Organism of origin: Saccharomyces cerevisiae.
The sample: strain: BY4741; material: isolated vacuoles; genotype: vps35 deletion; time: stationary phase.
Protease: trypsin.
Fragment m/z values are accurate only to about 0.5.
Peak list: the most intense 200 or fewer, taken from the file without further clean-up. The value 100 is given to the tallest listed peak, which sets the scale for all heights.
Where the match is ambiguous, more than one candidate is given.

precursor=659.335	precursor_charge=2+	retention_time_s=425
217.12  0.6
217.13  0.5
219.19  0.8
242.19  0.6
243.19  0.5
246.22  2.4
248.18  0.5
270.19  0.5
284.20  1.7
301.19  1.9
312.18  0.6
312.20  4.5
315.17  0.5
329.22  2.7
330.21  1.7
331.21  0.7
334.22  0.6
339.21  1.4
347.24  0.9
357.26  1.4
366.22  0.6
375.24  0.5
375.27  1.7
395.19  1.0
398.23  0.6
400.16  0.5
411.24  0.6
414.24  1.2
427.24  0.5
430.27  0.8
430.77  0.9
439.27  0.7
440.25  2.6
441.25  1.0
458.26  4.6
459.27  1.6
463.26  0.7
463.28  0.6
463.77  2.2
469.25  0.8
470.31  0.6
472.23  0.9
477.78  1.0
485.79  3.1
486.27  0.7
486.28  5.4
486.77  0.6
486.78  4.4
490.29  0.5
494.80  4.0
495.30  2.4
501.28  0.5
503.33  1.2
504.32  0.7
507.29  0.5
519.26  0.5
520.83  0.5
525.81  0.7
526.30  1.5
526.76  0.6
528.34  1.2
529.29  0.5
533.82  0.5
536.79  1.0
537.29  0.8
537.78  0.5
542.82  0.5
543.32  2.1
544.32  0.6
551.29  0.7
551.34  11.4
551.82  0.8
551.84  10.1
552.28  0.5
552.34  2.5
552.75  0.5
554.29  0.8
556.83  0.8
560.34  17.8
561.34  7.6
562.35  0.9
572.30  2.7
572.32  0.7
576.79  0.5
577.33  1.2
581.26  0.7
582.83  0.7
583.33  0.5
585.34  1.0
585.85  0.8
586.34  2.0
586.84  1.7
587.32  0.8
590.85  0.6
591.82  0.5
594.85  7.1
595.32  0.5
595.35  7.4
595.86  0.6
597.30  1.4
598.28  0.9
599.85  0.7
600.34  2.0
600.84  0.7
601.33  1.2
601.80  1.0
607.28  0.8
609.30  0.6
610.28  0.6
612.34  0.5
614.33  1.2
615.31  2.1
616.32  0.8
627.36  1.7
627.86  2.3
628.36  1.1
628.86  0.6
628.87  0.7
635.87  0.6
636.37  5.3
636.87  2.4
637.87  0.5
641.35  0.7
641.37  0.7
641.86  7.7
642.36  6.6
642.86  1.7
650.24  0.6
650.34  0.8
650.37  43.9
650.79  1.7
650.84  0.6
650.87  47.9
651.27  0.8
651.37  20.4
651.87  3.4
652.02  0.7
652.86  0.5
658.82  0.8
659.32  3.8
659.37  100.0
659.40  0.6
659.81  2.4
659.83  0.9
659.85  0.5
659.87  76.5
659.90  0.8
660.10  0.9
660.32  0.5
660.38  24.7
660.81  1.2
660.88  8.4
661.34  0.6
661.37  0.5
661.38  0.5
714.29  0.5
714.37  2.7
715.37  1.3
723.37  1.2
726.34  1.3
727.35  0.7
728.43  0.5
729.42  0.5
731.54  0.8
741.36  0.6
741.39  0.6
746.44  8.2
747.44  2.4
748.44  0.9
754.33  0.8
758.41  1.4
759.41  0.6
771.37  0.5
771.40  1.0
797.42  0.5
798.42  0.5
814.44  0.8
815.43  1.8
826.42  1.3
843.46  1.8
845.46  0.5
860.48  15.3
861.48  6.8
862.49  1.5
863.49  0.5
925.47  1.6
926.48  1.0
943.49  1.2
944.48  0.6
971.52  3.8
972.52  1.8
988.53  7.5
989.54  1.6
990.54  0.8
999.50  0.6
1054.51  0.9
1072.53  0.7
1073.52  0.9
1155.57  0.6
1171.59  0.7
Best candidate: ESLQNK(+58.01)GQEVK, favoured, 75%
Precursor neutral mass: 1316.655 Da
Fragment ions:
y2	246.22
b3-H2O	312.20
b3	330.21
y3-H2O	357.26
y3	375.27
b4-H2O	440.25
b4	458.26
b4 iso1	459.27
y4-NH3	486.28
y8++	494.80
y4	503.33
y5-NH3	543.32
y5-NH3 iso1	544.32
y9++	551.34
y5	560.34
y5 iso1	561.34
b5	572.30
y10++	594.85
prec-H2O++	650.37
y6	746.44
y6 iso1	747.44
b6	758.41
b6 iso1	759.41
b7	815.43
y7-NH3	843.46
y7	860.48
y7 iso1	861.48
b8-H2O	925.47
b8-H2O iso1	926.48
b8	943.49
b8 iso1	944.48
y8-NH3	971.52
y8-NH3 iso1	972.52
y8	988.53
y8 iso1	989.54